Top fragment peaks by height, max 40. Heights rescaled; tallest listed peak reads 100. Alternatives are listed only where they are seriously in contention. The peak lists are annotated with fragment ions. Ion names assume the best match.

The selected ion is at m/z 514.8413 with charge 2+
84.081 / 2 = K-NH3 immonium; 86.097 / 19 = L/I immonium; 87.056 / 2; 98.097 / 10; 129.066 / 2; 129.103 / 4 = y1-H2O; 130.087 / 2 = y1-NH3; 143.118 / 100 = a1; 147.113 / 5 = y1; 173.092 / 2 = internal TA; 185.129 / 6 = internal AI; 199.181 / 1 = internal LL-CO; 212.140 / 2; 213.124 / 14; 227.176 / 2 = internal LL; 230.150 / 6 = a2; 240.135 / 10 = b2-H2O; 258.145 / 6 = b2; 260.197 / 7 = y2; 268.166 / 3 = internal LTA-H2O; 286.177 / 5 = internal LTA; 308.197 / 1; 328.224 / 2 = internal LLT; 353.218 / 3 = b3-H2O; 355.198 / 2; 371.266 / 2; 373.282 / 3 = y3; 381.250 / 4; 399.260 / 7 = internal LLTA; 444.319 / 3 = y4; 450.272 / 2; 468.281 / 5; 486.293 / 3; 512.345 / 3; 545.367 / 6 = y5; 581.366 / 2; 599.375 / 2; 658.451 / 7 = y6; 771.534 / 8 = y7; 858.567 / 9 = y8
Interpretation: [+57.0215]-LSLLTAILK, probability 85%
Modified residues: carbamidomethylation on the N-terminus | Molecular formula: C48H89N11O13 | Calculated mass: 1027.6641 Da | Precursor error: +3.8 ppm | Backbone bonds with an ion: 8 of 8 | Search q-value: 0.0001

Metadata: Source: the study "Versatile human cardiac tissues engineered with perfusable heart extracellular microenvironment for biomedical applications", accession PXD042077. Organism of origin: Sus scrofa domesticus. Decellularized porcine heart extracellular matrix (HEM) hydrogel, used as a scaffold for engineered human cardiac tissues, was profiled by bottom-up proteomics. The design tests reproducibility across production batches from one donor (A#1–A#3) and across different donor hearts (A, B, C). Protease: trypsin. Spectra from Q Exactive HF, fragmentation method HCD.